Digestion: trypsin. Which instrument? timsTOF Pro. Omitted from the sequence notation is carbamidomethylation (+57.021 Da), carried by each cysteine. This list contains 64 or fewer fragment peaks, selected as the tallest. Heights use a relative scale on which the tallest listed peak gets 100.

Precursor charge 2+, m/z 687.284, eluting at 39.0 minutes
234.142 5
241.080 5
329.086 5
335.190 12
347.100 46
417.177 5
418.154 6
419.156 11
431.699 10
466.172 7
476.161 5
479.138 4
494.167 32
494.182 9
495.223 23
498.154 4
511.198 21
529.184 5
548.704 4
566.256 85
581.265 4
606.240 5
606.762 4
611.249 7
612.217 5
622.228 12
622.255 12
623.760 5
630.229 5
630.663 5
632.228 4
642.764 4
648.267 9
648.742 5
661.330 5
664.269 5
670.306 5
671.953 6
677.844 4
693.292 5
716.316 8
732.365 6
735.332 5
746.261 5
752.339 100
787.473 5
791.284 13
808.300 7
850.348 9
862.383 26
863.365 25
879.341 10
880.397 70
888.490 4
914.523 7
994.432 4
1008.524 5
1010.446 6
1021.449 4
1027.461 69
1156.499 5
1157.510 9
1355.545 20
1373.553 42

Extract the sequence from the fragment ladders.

The precursor's neutral mass is 1372.553 Da, given m/z 687.284 and charge 2+.

The y series goes from the C-terminus, and its starting value is water plus a proton (19.018):
y2 234.142: +215.124 = perhaps K + S (order unknown)
y3 335.190: +101.048 = T
y4 495.223: +160.033 = C(+57.02)
y5 566.256: +71.033 = A
y6 752.339: +186.083 = W
y7 880.397: +128.058 = Q
y8 1027.461: +147.064 = F
y9 1156.499: +129.038 = E
Last y -> MH+ (whole peptide): 217.06 = perhaps C(+57.02) + G (order unknown)

Here is the b series, read from the N-terminus and starting from a proton (1.007):
b? 347.100: +346.093 = perhaps C(+57.02) + W (order unknown)
b? 494.167: +147.067 = F
b? 622.228: +128.061 = Q
b? 808.300: +186.072 = W
b? 879.341: +71.041 = A

The steps fix {217.06}EFQWACT{215.124}, where a mass stands for residues that they leave open.

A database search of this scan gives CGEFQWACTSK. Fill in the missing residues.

217.06: C[Carbamidomethyl]G, 217.052 by calculation
215.124: SK, 215.127 by calculation
Whole peptide: calculated 1372.554 Da, measured 1372.553.

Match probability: 99%
Fragment assignments:
234.142: y2+
329.086: b3-H2O+
335.190: y3+
347.100: b3+
418.154: int. WAC
431.699: y7-H2O++
466.172: a4+
476.161: b4-H2O+
494.167: b4+
495.223: y4+
566.256: y5+
622.228: b5+
752.339: y6+
791.284: b6-NH3+
808.300: b6+
862.383: y7-H2O+
863.365: y7-NH3+
879.341: b7+
880.397: y7+
1010.446: y8-NH3+
1027.461: y8+
1156.499: y9+
1373.553: parent+